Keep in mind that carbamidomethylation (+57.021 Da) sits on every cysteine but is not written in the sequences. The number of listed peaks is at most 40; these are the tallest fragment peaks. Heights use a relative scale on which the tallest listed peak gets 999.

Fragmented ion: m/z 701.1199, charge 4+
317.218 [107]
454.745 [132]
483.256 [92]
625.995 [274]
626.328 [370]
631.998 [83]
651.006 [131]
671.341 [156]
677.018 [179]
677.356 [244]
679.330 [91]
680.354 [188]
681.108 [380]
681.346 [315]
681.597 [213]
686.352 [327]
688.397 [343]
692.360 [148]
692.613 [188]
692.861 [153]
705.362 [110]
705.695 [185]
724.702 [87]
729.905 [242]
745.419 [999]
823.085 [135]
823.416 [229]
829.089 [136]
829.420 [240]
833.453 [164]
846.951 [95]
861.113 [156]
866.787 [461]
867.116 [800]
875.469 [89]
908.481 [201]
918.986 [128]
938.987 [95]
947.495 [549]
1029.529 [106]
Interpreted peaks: y3 317.218, y9^2+ 454.745, y10^2+ 483.256, b18^3+ 631.998, b19^3+ 686.352, y7 688.397, b20^3+ 705.362, b20^3+ isotope 705.695, b13^2+ 729.905, y8 745.419, b24^3+ 829.089, b24^3+ isotope 829.420, b8 833.453, b15^2+ 846.951, b25^3+ 866.787, b25^3+ isotope 867.116, b16^2+ 875.469, y9 908.481, b17^2+ 918.986, b18-17^2+ 938.987, b18^2+ 947.495
Top candidate: TLIGHVPDQREIVSFGSGYGGNSLLGK, fairly confident
Modifications: none
Monoisotopic mass: 2800.4508 Da
Intensity explained: 60%
Backbone bonds with an ion: 10 of 26
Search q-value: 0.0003
Protein match: Phosphoenolpyruvate carboxykinase [GTP], mitochondrial (Pck2, Q8BH04)
Residues: 235-261
Observed mass: 2800.450 Da

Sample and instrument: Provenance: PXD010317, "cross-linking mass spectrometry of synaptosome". Organism(s): Mus musculus. Sample details: run type: fraction series; strain: C57BL/6; material: hippocampus; extract: synaptosome fraction; treatment: DSSO cross-linking; fraction: SCX fraction 17. Protease used: trypsin. Fragmentation was carried out by CID, with LTQ Orbitrap Elite as the instrument.